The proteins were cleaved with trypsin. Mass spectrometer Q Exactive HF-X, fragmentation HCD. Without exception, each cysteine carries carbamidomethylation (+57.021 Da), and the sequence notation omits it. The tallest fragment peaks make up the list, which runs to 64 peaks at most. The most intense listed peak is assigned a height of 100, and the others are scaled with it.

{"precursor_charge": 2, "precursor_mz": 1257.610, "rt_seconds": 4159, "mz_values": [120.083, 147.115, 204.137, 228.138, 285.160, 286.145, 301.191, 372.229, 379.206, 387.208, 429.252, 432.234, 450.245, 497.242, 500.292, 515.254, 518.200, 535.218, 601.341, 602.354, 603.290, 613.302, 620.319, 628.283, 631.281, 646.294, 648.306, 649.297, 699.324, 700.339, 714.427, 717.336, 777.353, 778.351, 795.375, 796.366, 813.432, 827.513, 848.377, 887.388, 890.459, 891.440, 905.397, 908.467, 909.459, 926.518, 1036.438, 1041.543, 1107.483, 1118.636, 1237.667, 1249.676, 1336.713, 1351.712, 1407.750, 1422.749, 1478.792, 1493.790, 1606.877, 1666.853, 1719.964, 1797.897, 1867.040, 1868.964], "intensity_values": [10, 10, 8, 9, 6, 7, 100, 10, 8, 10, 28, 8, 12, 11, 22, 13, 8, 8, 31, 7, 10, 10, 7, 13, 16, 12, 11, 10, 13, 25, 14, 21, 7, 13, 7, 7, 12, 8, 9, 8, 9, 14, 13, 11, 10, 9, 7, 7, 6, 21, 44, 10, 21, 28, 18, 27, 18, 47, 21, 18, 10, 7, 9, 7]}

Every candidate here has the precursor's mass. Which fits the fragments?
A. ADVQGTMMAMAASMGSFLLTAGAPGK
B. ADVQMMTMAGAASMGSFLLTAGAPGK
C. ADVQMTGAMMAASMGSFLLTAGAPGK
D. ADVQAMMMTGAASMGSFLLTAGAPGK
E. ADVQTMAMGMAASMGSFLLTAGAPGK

Selected: E, ADVQTMAMGMAASMGSFLLTAGAPGK.

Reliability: 0.99
Labelled peaks:
y(3) 301.191
y(7) 601.341
y(5) 429.252
y(6) 500.292
y(12) 1118.636
b(7) 717.336
y(14) 1336.713
y(15) 1407.750
y(18) 1666.853
y(16) 1478.792
y(8) 714.427
b(9) 905.397
b(5) 515.254
b(6)-H2O 628.283
b(7)-H2O 699.324
b(6) 646.294
b(5)-H2O 497.242
y(4) 372.229
imm. F 120.083
y(1) 147.115
y(13) 1249.676
int. VQ 228.138
b(8) 848.377
y(2) 204.137
b(9)-H2O 887.388
y(9) 827.513
b(3) 286.145
y(19) 1797.897
b(10) 1036.438
b(11) 1107.483
Likely co-fragmented peptide: TDFNGIFLIAANPVDILSYATMK, charge 2, m/z 1257.67; its peaks: y(3) 379.206, y(4) 450.245, b(6) 648.306, b(7) 795.375, y(7) 813.432, b(8) 908.467, y(8) 926.518, y(9) 1041.543, y(11) 1237.667, y(12) 1351.712, y(13) 1422.749, y(14) 1493.790, y(15) 1606.877, y(16) 1719.964, y(17) 1867.040